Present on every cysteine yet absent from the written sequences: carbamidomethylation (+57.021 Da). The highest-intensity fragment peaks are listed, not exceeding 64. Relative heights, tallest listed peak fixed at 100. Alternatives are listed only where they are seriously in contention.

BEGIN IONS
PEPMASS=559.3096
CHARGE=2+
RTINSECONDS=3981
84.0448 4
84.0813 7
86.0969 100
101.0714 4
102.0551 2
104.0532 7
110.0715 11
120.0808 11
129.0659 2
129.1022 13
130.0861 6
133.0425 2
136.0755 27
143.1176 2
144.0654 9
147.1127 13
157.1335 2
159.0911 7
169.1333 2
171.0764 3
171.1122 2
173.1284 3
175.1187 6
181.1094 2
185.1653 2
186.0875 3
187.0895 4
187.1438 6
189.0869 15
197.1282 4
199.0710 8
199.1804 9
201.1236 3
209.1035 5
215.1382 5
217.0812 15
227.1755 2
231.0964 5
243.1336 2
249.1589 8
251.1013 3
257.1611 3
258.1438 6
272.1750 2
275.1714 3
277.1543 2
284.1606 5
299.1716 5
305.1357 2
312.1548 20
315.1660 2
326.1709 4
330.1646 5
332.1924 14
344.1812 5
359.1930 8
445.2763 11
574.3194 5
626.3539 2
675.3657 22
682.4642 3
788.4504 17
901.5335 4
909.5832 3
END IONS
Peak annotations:
- 84.0448: immonium E-H2O
- 84.0813: immonium K-NH3
- 86.0969: immonium L/I
- 101.0714: immonium Q
- 102.0551: immonium E
- 129.1022: y1-H2O
- 130.0861: y1-NH3
- 143.1176: internal-LG-CO
- 147.1127: y1
- 171.1122: internal-LG
- 186.0875: internal-GQ
- 187.1438: internal-TI-CO
- 189.0869: a2
- 197.1282: internal-TI-H2O
- 199.0710: b2-H2O
- 199.1804: internal-II-CO
- 215.1382: internal-TI
- 217.0812: b2
- 227.1755: internal-II
- 231.0964: internal-TE
- 243.1336: internal-EL
- 257.1611: y2-H2O
- 258.1438: y2-NH3
- 275.1714: y2
- 299.1716: internal-LGQ
- 312.1548: b3-H2O
- 315.1660: y3-NH3
- 326.1709: internal-ITE-H2O
- 330.1646: b3
- 332.1924: y3
- 344.1812: internal-ITE
- 445.2763: y4
- 574.3194: y5
- 675.3657: y6
- 788.4504: y7
- 901.5335: y8
Candidate peptides:
1) DTIITELGQK (confidence 99%)
Modifications: none | Elemental formula: C48H84N12O18 | Calculated monoisotopic mass: 1116.6027 Da | Precursor mass error: +1.8 ppm | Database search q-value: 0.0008 | Precursor neutral mass: 1116.605 Da

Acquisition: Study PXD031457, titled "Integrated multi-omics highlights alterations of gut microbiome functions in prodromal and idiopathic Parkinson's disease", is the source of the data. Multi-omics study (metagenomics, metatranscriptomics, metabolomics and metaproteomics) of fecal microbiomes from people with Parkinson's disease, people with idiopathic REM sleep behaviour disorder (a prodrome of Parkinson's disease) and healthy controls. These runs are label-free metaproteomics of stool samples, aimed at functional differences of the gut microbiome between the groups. Sample details: organism: human gut metagenome; material: feces. Proteins were digested with trypsin. Note that the instrument was Q Exactive HF.